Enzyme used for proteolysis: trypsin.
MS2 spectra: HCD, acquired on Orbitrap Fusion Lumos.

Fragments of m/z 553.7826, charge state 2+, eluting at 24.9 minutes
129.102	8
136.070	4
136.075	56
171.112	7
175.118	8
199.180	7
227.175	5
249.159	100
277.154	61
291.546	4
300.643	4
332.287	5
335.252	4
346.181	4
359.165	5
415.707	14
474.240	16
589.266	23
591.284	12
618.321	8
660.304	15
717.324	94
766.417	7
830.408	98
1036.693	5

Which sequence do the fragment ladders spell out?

The 2+ precursor ion, m/z 553.7826, has neutral mass 1105.551 Da.

y ions: C-terminus first, starting mass water plus a proton (19.018):
y1 175.118: +156.100 = R
y3 346.181: +171.063 = a gap consistent with G + N
y4 474.240: +128.059 = Q
y5 589.266: +115.026 = D
y6 660.304: +71.038 = A
y7 717.324: +57.020 = G
y8 830.408: +113.084 = L/I
From the end of the y ladder to the whole peptide (MH+): 276.15 = a gap consistent with L/I + Y

Result: [gap 276.15]LGADQ[gap 171.063]R, incomplete where a mass is shown. L stands for leucine or isoleucine, which have the same mass.

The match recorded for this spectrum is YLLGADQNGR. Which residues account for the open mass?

The gap of 276.15 is YL, calculated 276.147.
The gap of 171.063 is NG, calculated 171.064.
The whole peptide comes to 1105.552 Da, against 1105.551 measured.

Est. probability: 99%
Explained peaks: 136.075 is immonium Y; 171.112 is internal LG; 175.118 is y1; 199.180 is internal LL-CO; 227.175 is internal LL; 249.159 is a2; 277.154 is b2; 346.181 is y3; 359.165 is y7^2; 415.707 is y8^2; 474.240 is y4; 589.266 is y5; 660.304 is y6; 717.324 is y7; 830.408 is y8